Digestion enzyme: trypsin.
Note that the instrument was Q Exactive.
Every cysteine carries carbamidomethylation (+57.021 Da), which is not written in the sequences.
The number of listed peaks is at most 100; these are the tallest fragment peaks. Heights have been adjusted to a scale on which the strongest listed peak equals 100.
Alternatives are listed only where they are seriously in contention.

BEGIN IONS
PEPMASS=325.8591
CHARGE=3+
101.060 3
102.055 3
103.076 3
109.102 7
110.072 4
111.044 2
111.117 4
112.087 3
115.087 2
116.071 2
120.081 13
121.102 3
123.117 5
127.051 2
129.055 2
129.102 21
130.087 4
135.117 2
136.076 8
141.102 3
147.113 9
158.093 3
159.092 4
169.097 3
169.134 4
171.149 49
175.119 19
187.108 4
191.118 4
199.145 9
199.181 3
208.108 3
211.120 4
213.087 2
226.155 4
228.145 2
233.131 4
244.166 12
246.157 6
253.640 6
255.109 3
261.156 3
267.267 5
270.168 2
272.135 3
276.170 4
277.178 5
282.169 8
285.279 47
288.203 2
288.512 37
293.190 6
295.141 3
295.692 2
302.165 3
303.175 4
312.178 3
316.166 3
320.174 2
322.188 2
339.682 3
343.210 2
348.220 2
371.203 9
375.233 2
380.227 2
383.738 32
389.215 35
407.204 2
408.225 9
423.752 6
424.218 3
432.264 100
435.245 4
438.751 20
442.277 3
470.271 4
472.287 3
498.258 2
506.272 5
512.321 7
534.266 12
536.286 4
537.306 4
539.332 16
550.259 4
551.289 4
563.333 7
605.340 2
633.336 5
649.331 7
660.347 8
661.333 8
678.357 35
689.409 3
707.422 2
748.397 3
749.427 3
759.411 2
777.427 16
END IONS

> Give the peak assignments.
y1 at 147.113 | y2 at 244.166 | y4 at 563.333 | y4^2 at 282.169 | y5 at 678.357 | y5^2 at 339.682 | y6 at 777.427 | y6^2 at 389.215 | y7^2 at 438.751 | b2 at 199.145 | y1-H2O at 129.102 | y1-NH3 at 130.087 | y2-H2O at 226.155 | y5-H2O at 660.347 | y5-NH3 at 661.333 | y6-H2O at 759.411 | b5-H2O^2 at 276.170 | a2 at 171.149 | internal VDR at 371.203 | internal VVDR at 470.271 | internal VDRY at 534.266 | immonium R-NH3 at 112.087 | immonium Y at 136.076

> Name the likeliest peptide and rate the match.
VVVDRYPK - firm

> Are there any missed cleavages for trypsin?
No cut occurred after R5, so the count is 1.